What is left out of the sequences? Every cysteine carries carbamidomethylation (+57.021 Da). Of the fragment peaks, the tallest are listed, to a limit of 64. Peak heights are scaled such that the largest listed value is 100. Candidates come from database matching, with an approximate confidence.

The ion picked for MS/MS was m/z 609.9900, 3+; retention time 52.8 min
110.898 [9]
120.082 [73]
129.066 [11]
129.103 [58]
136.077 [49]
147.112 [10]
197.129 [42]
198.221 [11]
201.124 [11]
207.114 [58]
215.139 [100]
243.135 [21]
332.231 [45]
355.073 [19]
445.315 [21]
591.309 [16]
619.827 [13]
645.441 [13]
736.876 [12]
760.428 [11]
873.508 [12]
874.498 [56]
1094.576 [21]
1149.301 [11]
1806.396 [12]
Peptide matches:
1. EIISFGSGYGGN[Deamidated]SLLGKK [95%]
Modified residues: deamidation on N12; Monoisotopic mass: 1826.9414 Da; Precursor mass error: +3.7 ppm; Share of listed intensity explained: 72%; Backbone bonds with an ion: 10 of 17; Observed mass: 1826.948 Da
Fragment matches:
120.082: imm(F)
129.103: y1-H2O
136.077: imm(Y)
147.112: y1
201.124: int IS
215.139: a2
243.135: b2
332.231: y3
445.315: y4
591.309: y12(2+)
619.827: y13(2+)
645.441: y6
736.876: y15(2+)
874.498: y9
1094.576: y11

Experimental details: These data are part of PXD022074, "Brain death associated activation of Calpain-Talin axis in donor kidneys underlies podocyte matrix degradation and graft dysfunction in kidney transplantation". Source species: Homo sapiens. The sample: run type: fraction series; material: kidney cortex biopsy, pooled; fraction: gel slice 11. The sample was digested using trypsin. Acquired on Q Exactive HF.